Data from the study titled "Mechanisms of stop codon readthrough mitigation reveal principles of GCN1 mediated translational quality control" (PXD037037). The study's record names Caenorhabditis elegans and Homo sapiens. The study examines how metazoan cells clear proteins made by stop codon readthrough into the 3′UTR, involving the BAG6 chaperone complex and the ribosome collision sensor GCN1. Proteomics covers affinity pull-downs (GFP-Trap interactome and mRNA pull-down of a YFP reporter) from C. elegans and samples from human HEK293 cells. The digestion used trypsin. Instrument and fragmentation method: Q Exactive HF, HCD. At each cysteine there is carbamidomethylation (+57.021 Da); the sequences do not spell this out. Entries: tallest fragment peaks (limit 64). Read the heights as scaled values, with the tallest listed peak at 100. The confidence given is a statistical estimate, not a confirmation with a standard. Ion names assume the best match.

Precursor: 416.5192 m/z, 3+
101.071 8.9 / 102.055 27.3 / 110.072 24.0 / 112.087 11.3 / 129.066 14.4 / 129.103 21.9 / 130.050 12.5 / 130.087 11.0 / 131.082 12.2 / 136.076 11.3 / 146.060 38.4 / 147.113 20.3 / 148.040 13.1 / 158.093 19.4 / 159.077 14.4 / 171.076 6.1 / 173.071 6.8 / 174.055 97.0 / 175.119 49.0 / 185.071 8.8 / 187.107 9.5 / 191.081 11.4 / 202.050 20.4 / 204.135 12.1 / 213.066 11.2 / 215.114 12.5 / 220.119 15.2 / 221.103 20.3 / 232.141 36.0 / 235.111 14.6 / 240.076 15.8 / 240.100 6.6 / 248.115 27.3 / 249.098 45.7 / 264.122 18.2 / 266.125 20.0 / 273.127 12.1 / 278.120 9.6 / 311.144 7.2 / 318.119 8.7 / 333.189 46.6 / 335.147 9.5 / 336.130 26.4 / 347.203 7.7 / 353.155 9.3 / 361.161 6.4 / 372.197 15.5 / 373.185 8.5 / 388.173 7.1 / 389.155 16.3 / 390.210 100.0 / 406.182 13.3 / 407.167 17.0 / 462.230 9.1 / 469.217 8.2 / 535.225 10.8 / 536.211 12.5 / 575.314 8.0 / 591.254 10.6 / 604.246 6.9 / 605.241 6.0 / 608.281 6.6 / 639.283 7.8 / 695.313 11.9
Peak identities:
175.119  y1
232.141  y2
333.189  y3
390.210  y4
608.281  y5
695.313  y6
266.125  b2
353.155  b3
158.093  y1-NH3
215.114  y2-NH3
372.197  y4-H2O
373.185  y4-NH3
591.254  y5-NH3
248.115  b2-H2O
249.098  b2-NH3
335.147  b3-H2O
336.130  b3-NH3
406.182  b4-H2O
407.167  b4-NH3
535.225  b5-H2O
536.211  b5-NH3
101.071  a1
131.082  internal SA-CO
159.077  internal SA
102.055  imm(E)
110.072  imm(H)
112.087  imm(R-NH3)
Peptide candidates: {"QHSAESW(+31.99)GTGR": "highly likely"}
Molecular formula: C50H74N18O20
Calculated monoisotopic mass: 1246.5327 Da
Precursor error: +2.5 ppm
Intensity explained: 53%
Bond coverage: 8 of 10
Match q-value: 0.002
Measured neutral mass: 1246.536 Da
Residues whose order the peaks leave open: Q1-H2, A4-E5